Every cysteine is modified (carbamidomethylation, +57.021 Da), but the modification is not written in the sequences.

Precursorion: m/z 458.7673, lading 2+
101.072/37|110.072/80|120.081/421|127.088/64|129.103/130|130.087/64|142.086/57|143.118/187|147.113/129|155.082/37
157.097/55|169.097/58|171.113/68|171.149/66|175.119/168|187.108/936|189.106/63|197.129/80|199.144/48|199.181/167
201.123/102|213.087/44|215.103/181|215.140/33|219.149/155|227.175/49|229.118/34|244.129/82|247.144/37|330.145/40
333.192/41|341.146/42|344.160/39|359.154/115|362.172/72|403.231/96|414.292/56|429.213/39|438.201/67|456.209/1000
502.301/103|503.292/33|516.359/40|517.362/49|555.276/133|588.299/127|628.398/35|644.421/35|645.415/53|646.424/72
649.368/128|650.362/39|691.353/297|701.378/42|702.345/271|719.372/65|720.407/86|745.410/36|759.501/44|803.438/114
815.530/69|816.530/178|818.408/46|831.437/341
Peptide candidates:
1. IT(-18.01)AFVVER (75%)
2. another sequence or form (25%)
Measured neutral mass: 915.520 Da
Fragment assignments: y1 (175.119), y3 (403.231), y4 (502.301), y5 (649.368), y6 (720.407), y7 (803.438), b2 (197.129), imm. F (120.081)

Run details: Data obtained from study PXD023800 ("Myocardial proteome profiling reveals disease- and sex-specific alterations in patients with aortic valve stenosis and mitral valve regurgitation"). The origin of the sample is Homo sapiens. Recorded for this sample: run type: pooled QC; method: Q Exactive HF-X, label-free data-dependent acquisition, unfractionated. The digesting enzyme was trypsin. Precursors were fragmented using HCD.